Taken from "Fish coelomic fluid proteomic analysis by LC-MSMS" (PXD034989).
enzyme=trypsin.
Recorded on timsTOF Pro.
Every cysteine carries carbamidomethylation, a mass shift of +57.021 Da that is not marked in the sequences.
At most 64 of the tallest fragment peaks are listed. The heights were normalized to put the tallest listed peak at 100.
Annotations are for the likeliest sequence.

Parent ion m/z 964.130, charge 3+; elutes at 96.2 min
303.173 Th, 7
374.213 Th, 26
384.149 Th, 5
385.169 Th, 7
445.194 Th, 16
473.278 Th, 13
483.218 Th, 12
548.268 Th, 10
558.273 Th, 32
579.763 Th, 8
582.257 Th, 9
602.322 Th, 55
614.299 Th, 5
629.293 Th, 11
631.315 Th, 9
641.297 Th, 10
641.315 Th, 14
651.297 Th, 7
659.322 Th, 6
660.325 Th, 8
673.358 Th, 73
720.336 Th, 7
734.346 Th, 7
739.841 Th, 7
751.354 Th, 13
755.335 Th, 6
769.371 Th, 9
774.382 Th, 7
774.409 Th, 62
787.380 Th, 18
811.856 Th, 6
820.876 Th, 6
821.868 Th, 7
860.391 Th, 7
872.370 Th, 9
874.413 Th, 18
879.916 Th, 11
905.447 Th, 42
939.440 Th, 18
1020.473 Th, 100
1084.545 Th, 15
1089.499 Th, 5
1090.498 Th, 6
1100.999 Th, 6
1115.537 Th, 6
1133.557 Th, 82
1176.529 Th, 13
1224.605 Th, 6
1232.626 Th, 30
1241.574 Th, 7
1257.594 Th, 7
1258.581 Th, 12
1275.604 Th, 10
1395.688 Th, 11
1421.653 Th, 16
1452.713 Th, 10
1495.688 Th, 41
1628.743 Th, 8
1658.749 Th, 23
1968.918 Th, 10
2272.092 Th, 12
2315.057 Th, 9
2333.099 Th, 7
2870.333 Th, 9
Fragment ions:
y(2): 303.17
y(3): 374.21
b(4): 445.19
y(4): 473.28
int. VYGY: 483.22
b(5): 558.27
y(5): 602.32
b(6)-H2O: 641.32
b(6): 659.32
y(6): 673.36
b(7)-H2O: 769.37
y(7): 774.41
b(7): 787.38
b(8): 874.41
y(8): 905.45
y(9): 1020.47
b(10): 1089.50
b(10) 13C: 1090.50
y(10)-H2O: 1115.54
y(10): 1133.56
b(11): 1176.53
y(11): 1232.63
b(12)-H2O: 1257.59
b(12)-NH3: 1258.58
b(12): 1275.60
y(12): 1395.69
b(13)-NH3: 1421.65
y(13): 1452.71
b(14): 1495.69
b(15): 1658.75
b(18)-NH3: 1968.92
y(21): 2333.10
Best hit: SVEELTQSTNSVYGYVLDMTAEVAQR
Conf.: 0.99
Modifications: none
Backbone bonds with an ion: 20 of 25
Protein match: Fibrinogen beta chain (fgb, A0A6P6JKQ8)
Location: 129-154